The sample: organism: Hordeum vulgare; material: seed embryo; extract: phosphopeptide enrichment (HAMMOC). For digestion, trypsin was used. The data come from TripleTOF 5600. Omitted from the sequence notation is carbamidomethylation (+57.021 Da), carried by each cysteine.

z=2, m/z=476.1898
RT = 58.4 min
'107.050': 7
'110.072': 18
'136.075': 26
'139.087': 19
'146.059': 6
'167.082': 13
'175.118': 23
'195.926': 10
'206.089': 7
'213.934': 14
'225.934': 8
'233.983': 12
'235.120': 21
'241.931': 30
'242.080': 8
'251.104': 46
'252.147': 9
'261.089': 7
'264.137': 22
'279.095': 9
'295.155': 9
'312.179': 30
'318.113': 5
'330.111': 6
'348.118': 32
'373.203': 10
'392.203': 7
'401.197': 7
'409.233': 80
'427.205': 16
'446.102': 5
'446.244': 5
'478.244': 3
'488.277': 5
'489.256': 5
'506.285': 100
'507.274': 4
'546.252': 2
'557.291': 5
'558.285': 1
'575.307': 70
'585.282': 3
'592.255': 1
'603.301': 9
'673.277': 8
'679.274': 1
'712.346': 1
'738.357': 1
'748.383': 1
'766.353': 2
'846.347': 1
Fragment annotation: 175.118 = y1 | 312.179 = y2 | 409.233 = y3 | 506.285 = y4 | 673.277 = y5 | 279.095 = b2 | 446.102 = b3 | 295.155 = y2-NH3 | 392.203 = y3-NH3 | 488.277 = y4-H2O | 489.256 = y4-NH3 | 575.307 = y5-H3PO4 | 738.357 = y6-H3PO4 | 261.089 = b2-H2O | 348.118 = b3-H3PO4 | 679.274 = b6-H3PO4 | 251.104 = a2 | 427.205 = p-H3PO4²⁺ | 235.120 = int(PH) | 110.072 = H immonium | 136.075 = Y immonium
Candidate sequences:
  DYS[Phospho]PPHR [99%]
Formula: C38H55N12O15P | Calculated monoisotopic mass: 950.3647 Da | Matched intensity: 69% | Backbone bonds with an ion: 5 of 6 | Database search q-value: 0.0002 | Precursor neutral mass: 950.365 Da